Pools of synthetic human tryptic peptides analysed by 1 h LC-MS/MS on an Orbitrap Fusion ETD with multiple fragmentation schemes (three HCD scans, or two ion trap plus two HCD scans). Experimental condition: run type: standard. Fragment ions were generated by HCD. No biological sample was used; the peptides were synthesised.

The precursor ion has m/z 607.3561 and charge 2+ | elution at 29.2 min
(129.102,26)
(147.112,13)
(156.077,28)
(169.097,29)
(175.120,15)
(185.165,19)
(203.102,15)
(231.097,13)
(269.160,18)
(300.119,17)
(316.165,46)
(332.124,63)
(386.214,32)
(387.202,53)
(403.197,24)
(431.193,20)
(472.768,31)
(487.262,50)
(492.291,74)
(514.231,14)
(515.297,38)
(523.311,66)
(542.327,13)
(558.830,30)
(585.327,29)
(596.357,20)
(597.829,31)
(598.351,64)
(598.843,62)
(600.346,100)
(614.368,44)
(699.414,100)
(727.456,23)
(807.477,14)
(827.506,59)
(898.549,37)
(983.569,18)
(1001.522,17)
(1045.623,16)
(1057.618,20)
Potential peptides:
* PAFAKVLTPNR, high
Modified residues: none; Intensity explained: 63%; Backbone bonds with an ion: 9 of 10; Observed mass: 1212.698 Da; Stretches of unproven order: P9-N10
Ions assigned: y1 175.12, y3 386.21, y4 487.26, y5 600.35, y6 699.41, y7 827.51, y8 898.55, y9 1045.62, y9 2+ 523.31, y10 2+ 558.83, b2 169.10, b3 316.17, b4 387.20, b5 515.30, b6 614.37, b7 727.46, b6-H2O 596.36, precursor-H2O 2+ 598.35, precursor-NH3 2+ 598.84